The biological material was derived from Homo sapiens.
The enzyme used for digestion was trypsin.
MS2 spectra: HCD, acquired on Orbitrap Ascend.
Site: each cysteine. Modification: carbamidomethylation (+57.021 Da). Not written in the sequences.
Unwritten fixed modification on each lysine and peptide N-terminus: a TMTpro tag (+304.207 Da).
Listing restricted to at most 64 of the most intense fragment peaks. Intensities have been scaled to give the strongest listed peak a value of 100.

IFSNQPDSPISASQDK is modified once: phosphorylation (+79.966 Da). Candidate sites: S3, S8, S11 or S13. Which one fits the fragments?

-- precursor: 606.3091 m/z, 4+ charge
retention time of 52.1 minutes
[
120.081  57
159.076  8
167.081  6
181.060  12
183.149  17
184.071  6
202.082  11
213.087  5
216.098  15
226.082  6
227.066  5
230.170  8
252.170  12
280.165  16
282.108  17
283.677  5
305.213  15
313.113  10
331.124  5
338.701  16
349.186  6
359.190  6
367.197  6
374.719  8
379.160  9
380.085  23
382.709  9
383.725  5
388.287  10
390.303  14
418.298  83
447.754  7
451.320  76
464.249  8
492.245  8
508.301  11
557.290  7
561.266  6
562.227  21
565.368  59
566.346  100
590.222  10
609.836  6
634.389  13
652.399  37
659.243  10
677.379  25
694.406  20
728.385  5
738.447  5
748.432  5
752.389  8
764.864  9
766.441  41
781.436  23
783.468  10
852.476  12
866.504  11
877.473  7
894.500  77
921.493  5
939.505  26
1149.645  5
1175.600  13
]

There is a fit between y6 at 939.505 and y8 at 1149.645 and S8, and none between y6 at 939.505 and y8 at 1149.645 and S11. A fit to b3 at 652.399, b4 at 766.441 and b5 at 894.500 is obtained with S8 and not with S3. y4 at 781.436, y5 at 852.476 and y6 at 939.505: consistent with S8, not with S13. The peptide is IFSNQPDS(ph)PISASQDK; the site is S8.

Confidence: confident, 99%
Peak identities: 451.320 is y1, 566.346 is y2, 283.677 is y2 2+, 694.406 is y3, 781.436 is y4, 852.476 is y5, 939.505 is y6, 1149.645 is y8, 764.864 is y11 2+, 418.298 is b1, 565.368 is b2, 652.399 is b3, 766.441 is b4, 894.500 is b5, 677.379 is y3-NH3, 338.701 is y3-H2O 2+, 382.709 is y4-NH3 2+, 921.493 is y6-H2O, 609.836 is y9-H3PO4 2+, 634.389 is b3-H2O, 748.432 is b4-H2O, 877.473 is b5-NH3, 1175.600 is b8-H3PO4, 390.303 is a1, 738.447 is a4, 866.504 is a5, 159.076 is SA internal, 184.071 is SN-H2O internal, 202.082 is SN internal, 213.087 is PD internal, 216.098 is SQ internal, 313.113 is SQD-H2O internal, 331.124 is SQD internal, 359.190 is ISAS internal, 380.085 is PDS(ph) internal, 590.222 is PDS(ph)PI internal, 120.081 is imm F, 305.213 is tag ion